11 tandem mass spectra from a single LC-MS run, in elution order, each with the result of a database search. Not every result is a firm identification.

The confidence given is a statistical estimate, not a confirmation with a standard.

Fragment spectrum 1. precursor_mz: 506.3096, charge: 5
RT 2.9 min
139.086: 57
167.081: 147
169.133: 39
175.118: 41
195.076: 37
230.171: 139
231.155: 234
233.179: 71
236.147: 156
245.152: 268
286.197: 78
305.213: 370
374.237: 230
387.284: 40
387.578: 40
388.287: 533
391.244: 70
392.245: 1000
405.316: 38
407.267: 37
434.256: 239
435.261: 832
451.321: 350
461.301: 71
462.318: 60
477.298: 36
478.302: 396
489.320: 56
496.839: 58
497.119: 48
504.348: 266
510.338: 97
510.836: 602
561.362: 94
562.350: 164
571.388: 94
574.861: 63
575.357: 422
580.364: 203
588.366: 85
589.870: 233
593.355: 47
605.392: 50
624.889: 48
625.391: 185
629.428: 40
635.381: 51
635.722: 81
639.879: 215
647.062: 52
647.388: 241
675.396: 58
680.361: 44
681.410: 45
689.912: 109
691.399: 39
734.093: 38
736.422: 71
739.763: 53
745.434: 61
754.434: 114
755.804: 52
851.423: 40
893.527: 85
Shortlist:
* (+304.21)-SPVK(+304.21)EEAK(+304.21)S(-18.01)PEK(+304.21) (likely, 80%)
* (+304.21)-SPVK(+304.21)EEAK(+304.21)SPE(-18.01)K(+304.21) (long shot, 5%)
Positional isomers that this scan does not fully resolve.
Fragment matches under the best match: 139.086 = int. S(-18.01)P-CO | 167.081 = int. S(-18.01)P | 305.213 = whole tag | 392.245 = b1+ | 451.321 = y1+ | 461.301 = a2+ | 504.348 = int. AK(+304.21) | 510.836 = b4++ | 562.350 = y2-H2O+ | 575.357 = b5++ | 580.364 = y2+ | 588.366 = b3+ | 589.870 = y5++ | 625.391 = y6++ | 629.428 = int. PVK(+304.21) | 639.879 = b6++ | 647.388 = y9+++ | 675.396 = b7++ | 689.912 = y7++ | 745.434 = y8-H2O++ | 754.434 = y8++

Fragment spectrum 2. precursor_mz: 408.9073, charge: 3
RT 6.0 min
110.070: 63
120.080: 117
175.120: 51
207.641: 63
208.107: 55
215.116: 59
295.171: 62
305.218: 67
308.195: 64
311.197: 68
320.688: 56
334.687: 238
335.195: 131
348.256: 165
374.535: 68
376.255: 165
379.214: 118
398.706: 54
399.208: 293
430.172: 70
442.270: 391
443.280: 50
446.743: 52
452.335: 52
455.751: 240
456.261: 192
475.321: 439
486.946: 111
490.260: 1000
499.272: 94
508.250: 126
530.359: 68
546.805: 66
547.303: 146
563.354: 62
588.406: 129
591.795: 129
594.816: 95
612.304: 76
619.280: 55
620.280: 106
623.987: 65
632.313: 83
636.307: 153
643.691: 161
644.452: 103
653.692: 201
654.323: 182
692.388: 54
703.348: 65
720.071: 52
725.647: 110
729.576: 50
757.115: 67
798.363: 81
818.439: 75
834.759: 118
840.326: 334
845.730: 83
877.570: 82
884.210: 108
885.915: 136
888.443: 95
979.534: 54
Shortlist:
* (+304.21)-AVLQEFGR with an M+1 precursor (near certain, 99%)
Fragment matches: 120.080 = F immonium | 175.120 = y1+ | 215.116 = y2-NH3+ | 305.218 = whole tag | 348.256 = a1+ | 376.255 = b1+ | 379.214 = y3+ | 475.321 = b2+ | 508.250 = y4+ | 588.406 = b3+ | 619.280 = y5-NH3+ | 620.280 = y5-NH3+ 13C | 636.307 = y5+

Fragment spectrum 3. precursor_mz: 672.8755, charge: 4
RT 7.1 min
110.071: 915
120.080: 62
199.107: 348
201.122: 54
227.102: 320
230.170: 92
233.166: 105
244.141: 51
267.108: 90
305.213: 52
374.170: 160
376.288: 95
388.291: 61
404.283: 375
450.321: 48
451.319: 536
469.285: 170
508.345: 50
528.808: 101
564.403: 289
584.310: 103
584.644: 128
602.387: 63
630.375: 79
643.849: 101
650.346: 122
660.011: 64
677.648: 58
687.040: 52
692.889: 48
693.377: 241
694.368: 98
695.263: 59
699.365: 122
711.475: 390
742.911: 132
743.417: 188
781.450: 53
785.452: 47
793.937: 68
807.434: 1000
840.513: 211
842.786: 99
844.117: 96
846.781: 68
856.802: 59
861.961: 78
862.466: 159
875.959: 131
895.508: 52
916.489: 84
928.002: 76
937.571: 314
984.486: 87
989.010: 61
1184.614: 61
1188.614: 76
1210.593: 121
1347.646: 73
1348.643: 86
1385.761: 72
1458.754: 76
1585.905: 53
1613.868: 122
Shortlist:
* (+304.21)-VPEARPNSMVVEHPEFLK(+304.21) with an M+1 precursor (near certain, 99%)
Fragment matches: 110.071 = H immonium | 120.080 = F immonium | 199.107 = int. PE-CO | 227.102 = int. PE | 267.108 = int. EH | 305.213 = whole tag | 374.170 = int. PEF | 376.288 = a1+ | 404.283 = b1+ | 451.319 = y1+ | 469.285 = y5++ | 528.808 = y6-H2O++ | 564.403 = y2+ | 584.310 = b13+++ | 584.644 = b13+++ 13C | 602.387 = a3+ | 630.375 = b3+ | 643.849 = b9++ | 692.889 = y9-NH3++ | 693.377 = b10++ | 711.475 = y3+ | 742.911 = b11++ | 743.417 = b11++ 13C | 807.434 = b12++ | 840.513 = y4+ | 875.959 = b13++ | 937.571 = y5+ | 989.010 = b15++ | 1385.761 = b10+ | 1613.868 = b12+

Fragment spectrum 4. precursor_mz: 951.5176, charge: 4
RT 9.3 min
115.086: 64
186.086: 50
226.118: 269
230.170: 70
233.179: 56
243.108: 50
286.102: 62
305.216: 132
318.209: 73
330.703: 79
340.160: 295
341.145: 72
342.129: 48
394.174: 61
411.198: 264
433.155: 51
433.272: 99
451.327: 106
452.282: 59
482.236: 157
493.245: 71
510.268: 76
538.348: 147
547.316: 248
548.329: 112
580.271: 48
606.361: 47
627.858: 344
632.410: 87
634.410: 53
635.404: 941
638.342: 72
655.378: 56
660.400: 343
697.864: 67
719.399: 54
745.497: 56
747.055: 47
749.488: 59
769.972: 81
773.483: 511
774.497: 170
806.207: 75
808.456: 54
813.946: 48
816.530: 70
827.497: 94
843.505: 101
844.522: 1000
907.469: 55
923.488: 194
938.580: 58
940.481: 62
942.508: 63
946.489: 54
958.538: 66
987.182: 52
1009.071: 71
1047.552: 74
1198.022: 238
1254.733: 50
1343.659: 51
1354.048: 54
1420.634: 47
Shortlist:
* (+304.21)-QNLLAPQNAVSSEETNDFK(+304.21)QETLPSK(+304.21) with an M+2 precursor (very likely, 85%)
Fragment matches: 186.086 = int. NA | 226.118 = int. PQ | 243.108 = int. QN | 305.216 = whole tag | 318.209 = y3++ | 340.160 = int. PQN | 411.198 = int. APQN | 433.155 = int. SSEE | 433.272 = b1+ | 510.268 = int. PQNAV | 538.348 = y2+ | 547.316 = b2+ | 632.410 = a3+ | 635.404 = y3+ | 660.400 = b3+ | 769.972 = y8++ | 773.483 = b4+ | 816.530 = a5+ | 827.497 = b5-NH3+ | 843.505 = y9++ | 844.522 = b5+

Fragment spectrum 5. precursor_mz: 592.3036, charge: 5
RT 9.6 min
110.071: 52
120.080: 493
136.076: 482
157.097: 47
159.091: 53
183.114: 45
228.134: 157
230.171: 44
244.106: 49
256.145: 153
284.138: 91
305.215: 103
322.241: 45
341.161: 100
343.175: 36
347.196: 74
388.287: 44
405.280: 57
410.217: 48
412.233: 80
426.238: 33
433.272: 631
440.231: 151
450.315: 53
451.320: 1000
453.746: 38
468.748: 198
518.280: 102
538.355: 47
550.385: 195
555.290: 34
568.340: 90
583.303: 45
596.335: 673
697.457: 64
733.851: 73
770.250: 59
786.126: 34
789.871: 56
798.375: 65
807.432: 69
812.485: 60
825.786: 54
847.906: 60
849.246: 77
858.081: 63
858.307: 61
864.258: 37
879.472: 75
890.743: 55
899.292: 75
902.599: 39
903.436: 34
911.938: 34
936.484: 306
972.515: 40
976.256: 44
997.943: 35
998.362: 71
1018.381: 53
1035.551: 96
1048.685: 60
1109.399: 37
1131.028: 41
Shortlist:
* (+304.21)-QYPWGVVQVENENHC(+57.02)DFVK(+304.21) with an M+1 precursor (near certain, 99%)
Fragment matches: 110.071 = H immonium | 120.080 = F immonium | 136.076 = Y immonium | 157.097 = int. GV | 159.091 = W immonium | 228.134 = int. VQ | 244.106 = int. WG | 256.145 = int. PW-CO | 284.138 = int. PW | 305.215 = whole tag | 341.161 = int. PWG | 343.175 = int. WGV | 405.280 = a1+ | 433.272 = b1+ | 440.231 = int. PWGV | 451.320 = y1+ | 550.385 = y2+ | 555.290 = y6++ | 568.340 = a2+ | 596.335 = b2+ | 697.457 = y3+ | 733.851 = y9++ | 798.375 = y10++ | 812.485 = y4+ | 847.906 = y11++ | 879.472 = b4+ | 911.938 = y12++ | 936.484 = b5+ | 972.515 = y5+ | 1035.551 = b6+

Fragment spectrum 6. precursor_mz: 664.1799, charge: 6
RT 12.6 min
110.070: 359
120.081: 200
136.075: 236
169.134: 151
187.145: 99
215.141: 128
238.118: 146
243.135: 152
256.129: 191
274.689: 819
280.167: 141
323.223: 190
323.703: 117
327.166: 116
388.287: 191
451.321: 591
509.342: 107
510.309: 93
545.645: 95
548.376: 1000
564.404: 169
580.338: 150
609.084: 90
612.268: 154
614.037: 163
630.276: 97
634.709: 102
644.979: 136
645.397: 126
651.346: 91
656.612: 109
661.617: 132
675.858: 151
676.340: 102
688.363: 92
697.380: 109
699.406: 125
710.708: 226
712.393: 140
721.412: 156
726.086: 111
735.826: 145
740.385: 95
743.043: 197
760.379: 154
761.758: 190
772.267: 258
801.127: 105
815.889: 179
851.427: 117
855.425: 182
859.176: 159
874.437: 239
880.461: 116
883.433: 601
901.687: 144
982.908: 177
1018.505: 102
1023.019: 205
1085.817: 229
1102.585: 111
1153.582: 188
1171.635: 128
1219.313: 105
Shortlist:
* (+304.21)-FGAYMQVHIQNDGPVTIELESPAPGTATSDPK(+304.21) with an M+1 precursor (toss-up, 60%)
Fragment matches: 110.070 = H immonium | 120.081 = F immonium | 136.075 = Y immonium | 238.118 = int. SPA-H2O | 256.129 = int. SPA | 274.689 = y2++ | 327.166 = int. APGT | 451.321 = y1+ | 548.376 = y2+ | 580.338 = b3+ | 645.397 = y3-H2O+ | 740.385 = b10++ | 874.437 = b5+ | 883.433 = b13++ | 1023.019 = b16-H2O++

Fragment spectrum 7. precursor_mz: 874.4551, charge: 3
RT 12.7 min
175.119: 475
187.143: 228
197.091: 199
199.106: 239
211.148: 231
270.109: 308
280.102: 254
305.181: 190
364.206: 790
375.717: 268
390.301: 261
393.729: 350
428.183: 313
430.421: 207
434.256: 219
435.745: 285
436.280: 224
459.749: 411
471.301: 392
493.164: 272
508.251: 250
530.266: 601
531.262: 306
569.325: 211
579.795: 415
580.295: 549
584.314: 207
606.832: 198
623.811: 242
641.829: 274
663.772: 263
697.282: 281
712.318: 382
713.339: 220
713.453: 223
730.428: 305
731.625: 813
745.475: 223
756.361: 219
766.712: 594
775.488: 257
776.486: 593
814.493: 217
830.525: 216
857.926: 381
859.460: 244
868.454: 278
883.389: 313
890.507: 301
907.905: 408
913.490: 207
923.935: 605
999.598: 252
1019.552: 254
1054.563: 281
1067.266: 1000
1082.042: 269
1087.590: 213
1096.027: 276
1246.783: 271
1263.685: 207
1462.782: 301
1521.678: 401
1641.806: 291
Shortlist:
* (+304.21)-GHLDSMNVSLNQEDLNLLFR with an M+2 precursor (very likely, 85%)
Fragment matches: 175.119 = y1+ | 364.206 = b4++ | 471.301 = a2+ | 530.266 = b7++ | 579.795 = b8++ | 580.295 = b8++ 13C | 775.488 = y6+ | 776.486 = y6+ 13C | 890.507 = y7+ | 1019.552 = y8+

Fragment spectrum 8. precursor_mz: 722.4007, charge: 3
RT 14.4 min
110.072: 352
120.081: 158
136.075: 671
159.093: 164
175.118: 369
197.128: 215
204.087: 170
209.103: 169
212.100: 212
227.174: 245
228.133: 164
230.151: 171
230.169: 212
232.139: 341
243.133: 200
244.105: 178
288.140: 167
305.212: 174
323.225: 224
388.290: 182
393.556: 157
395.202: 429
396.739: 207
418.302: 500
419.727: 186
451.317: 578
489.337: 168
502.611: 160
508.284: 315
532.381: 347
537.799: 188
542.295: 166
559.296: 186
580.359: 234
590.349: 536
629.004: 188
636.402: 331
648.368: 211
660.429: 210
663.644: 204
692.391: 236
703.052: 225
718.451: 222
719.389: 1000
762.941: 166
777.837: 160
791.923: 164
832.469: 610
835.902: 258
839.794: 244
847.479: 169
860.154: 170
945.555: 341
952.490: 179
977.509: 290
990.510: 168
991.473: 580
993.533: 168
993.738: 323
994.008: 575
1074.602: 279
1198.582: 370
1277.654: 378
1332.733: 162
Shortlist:
* (+304.21)-IGDELLEINNQILYGR with an M+1 precursor (near certain, 99%)
Fragment matches: 136.075 = Y immonium | 175.118 = y1+ | 232.139 = y2+ | 305.212 = whole tag | 395.202 = y3+ | 418.302 = b1+ | 508.284 = y4+ | 590.349 = b3+ | 719.389 = b4+ | 832.469 = b5+ | 945.555 = b6+ | 977.509 = y8+ | 1074.602 = b7+ | 1332.733 = y11+

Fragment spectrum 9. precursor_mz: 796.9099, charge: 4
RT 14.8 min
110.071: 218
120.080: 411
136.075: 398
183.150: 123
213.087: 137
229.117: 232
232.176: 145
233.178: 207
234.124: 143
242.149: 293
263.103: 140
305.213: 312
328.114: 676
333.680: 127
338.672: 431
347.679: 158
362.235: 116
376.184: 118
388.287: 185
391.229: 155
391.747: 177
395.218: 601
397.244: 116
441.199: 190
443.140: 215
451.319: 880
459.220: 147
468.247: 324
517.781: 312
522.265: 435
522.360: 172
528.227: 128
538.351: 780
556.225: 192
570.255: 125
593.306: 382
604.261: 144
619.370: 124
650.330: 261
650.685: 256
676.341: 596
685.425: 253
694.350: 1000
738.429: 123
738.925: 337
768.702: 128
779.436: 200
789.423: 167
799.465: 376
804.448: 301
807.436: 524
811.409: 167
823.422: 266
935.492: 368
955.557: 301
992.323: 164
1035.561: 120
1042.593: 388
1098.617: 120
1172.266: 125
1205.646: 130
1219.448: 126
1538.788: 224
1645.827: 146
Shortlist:
* (+304.21)-GC(+57.02)ATLQVEIFDPDDLYSGVNFSK(+304.21) with an M+1 precursor (near certain, 99%)
Fragment matches: 120.080 = F immonium | 136.075 = Y immonium | 213.087 = int. DP | 229.117 = int. VE | 242.149 = int. LQ | 263.103 = int. FD | 305.213 = whole tag | 328.114 = int. DPD | 362.235 = b1+ | 376.184 = int. IFD | 391.229 = y4-H2O++ | 441.199 = int. PDDL | 443.140 = int. DPDD | 451.319 = y1+ | 522.265 = b2+ | 538.351 = y2+ | 593.306 = b3+ | 604.261 = int. PDDLY | 676.341 = b4-H2O+ | 685.425 = y3+ | 694.350 = b4+ | 779.436 = a5+ | 789.423 = b5-H2O+ | 799.465 = y4+ | 807.436 = b5+ | 823.422 = y12++ | 935.492 = b6+ | 955.557 = y6+ | 1042.593 = y7+ | 1205.646 = y8+ | 1538.788 = b11+ | 1645.827 = y12+

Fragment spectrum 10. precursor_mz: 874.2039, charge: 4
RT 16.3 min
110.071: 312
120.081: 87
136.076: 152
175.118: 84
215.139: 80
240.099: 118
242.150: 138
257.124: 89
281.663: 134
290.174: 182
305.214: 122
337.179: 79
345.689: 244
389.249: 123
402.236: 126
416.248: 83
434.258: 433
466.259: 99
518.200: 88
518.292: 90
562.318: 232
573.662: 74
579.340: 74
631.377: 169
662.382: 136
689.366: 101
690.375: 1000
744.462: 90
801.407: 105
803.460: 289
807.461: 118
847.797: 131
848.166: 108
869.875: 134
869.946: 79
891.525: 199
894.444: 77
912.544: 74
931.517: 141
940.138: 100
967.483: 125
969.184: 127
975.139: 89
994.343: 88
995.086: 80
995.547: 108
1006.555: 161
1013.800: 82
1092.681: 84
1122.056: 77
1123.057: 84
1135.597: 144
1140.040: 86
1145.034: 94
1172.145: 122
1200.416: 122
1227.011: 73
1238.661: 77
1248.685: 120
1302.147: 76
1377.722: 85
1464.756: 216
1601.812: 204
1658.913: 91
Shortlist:
* (+304.21)-EQQLQSTLQQAQGFHSEIEDFLLELTR with an M+1 precursor (near certain, 99%)
Fragment matches: 110.071 = H immonium | 120.081 = F immonium | 175.118 = y1+ | 215.139 = int. TL | 242.150 = int. QL | 257.124 = int. QQ | 305.214 = whole tag | 389.249 = y3+ | 434.258 = b1+ | 518.292 = y4+ | 562.318 = b2+ | 631.377 = y5+ | 662.382 = a3+ | 689.366 = y11++ | 690.375 = b3+ | 744.462 = y6+ | 801.407 = y13++ | 803.460 = b4+ | 891.525 = y7+ | 894.444 = y15-H2O++ | 931.517 = b5+ | 967.483 = y16++ | 1006.555 = y8+ | 1122.056 = y19-H2O++ | 1123.057 = b17++ | 1135.597 = y9+ | 1248.685 = y10+ | 1377.722 = y11+ | 1464.756 = y12+ | 1601.812 = y13+

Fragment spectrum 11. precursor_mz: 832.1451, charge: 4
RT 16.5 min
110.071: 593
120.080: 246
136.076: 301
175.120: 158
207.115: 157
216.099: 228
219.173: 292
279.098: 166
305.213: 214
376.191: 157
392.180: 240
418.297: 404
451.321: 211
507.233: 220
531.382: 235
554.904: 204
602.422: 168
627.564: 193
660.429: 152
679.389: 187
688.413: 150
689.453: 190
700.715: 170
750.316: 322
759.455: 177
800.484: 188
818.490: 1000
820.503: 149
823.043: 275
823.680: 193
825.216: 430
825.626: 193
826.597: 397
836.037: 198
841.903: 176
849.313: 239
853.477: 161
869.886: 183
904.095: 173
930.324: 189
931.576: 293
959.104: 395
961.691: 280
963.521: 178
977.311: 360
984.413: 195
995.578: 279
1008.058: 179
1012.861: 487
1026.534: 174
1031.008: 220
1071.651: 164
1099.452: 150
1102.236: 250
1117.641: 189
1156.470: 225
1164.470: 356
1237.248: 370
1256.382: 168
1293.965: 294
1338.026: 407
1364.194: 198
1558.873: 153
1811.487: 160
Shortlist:
* (+304.21)-LLASEIYDILQSSNMADGDSFNEMNSR with an M+1 precursor (very likely, 90%)
* (+304.21)-LLASEIYDILQSSN(+0.98)MADGDSFNEMNSR (long shot, 10%)
Either deamidation, or the instrument picked a heavier isotope.
Fragment matches under the best match: 120.080 = F immonium | 136.076 = Y immonium | 175.120 = y1+ | 305.213 = whole tag | 376.191 = y3+ | 392.180 = int. IYD | 418.297 = b1+ | 507.233 = y4+ | 531.382 = b2+ | 602.422 = b3+ | 689.453 = b4+ | 750.316 = y6+ | 800.484 = b5-H2O+ | 818.490 = b5+ | 931.576 = b6+ | 984.413 = y8+ | 1099.452 = y9+ | 1156.470 = y10+

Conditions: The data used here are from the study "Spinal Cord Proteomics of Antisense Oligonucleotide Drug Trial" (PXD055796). The material is from Homo sapiens. The sample: run type: fraction series; material: spinal cord tissue; extract: high-pH reversed-phase peptide fraction; fraction: 86. Proteins were proteolysed with trypsin. Instrument: Orbitrap Astral; fragmentation: HCD.